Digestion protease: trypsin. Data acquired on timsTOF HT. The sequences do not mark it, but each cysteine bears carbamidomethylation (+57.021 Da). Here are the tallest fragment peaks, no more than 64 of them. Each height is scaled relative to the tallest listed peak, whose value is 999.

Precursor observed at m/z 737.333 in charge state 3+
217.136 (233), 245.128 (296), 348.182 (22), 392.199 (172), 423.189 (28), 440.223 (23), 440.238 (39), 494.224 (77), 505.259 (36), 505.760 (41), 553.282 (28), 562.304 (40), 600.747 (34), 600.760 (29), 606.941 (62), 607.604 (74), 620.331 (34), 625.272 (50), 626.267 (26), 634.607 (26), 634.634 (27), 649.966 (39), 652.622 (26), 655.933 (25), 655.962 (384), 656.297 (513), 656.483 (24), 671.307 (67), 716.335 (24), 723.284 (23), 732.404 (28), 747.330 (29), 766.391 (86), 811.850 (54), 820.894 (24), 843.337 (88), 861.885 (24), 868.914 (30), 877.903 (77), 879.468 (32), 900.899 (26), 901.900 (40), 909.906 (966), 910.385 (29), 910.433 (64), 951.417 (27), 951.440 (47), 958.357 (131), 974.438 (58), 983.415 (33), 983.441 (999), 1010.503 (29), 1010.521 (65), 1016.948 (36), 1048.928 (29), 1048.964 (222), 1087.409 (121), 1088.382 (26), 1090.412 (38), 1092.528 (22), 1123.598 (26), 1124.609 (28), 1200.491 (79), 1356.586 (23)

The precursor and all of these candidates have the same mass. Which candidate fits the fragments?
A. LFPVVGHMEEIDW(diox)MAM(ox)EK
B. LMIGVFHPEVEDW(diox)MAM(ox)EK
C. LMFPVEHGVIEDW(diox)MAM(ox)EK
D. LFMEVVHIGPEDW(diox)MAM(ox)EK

Candidate C. Matched ions (b and y): 10 for A, 11 for B, 20 for C and 11 for D.

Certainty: highly likely
Matched peaks: 423.19 y3 +M(ox)EK | 494.22 y4 +A | 625.27 y5 +M | 843.34 y6 +W(diox) | 958.36 y7 +D | 1087.41 y8 +E | 1200.49 y9 +I | 600.75 y9++ | 1356.59 y11 +GV | 747.33 y12++ +H | 811.85 y13++ +E | 909.91 y15++ +PV | 606.94 y15+++ | 983.44 y16++ +F | 655.96 y16+++ | 1048.96 y17++ +M | 245.13 b2 +LM | 392.20 b3 +F | 1010.52 b9 | 505.76 b9++ | 1123.60 b10 +I | 562.30 b10++ | 877.90 y15-CH4SO++ | 900.90 y15-H2O++ | 951.44 y16-CH4SO++ | 974.44 y16-H2O++ | 217.14 a2 | 656.30 y16+++ M+1 | 1124.61 b10 M+1